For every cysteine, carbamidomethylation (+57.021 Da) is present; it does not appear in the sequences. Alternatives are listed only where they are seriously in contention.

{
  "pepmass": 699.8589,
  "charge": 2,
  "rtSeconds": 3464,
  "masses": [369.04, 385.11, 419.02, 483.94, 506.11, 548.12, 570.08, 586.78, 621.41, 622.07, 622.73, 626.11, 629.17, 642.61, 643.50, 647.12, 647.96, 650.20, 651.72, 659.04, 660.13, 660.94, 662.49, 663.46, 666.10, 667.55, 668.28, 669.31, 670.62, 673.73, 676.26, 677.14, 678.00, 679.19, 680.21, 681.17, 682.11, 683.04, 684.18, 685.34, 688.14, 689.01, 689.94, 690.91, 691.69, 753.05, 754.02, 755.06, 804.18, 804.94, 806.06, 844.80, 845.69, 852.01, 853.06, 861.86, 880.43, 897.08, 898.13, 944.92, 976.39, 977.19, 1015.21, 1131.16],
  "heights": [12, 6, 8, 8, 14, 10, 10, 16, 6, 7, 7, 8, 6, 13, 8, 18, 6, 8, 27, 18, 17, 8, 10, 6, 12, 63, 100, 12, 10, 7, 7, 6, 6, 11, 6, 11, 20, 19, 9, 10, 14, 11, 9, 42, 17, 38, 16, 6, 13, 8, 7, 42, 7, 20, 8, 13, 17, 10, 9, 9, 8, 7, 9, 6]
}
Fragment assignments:
570.08	y4
622.07	y10(2+)
369.04	b3
629.17	b5
976.39	b8
690.91	p-H2O(2+)
Suggested sequence: RPDFISIFM[Oxidation]EK
How sure: 0.90
Competing matches: none
Mods: oxidation on M9; Elemental formula: C64H99N15O18S; Calculated mass: 1397.7013 Da; Explained intensity: 9%; Precursor neutral mass: 1397.703 Da

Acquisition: The enzyme used for digestion was trypsin. The fragmentation method was CID. Expect fragment mass errors of up to 0.5 m/z.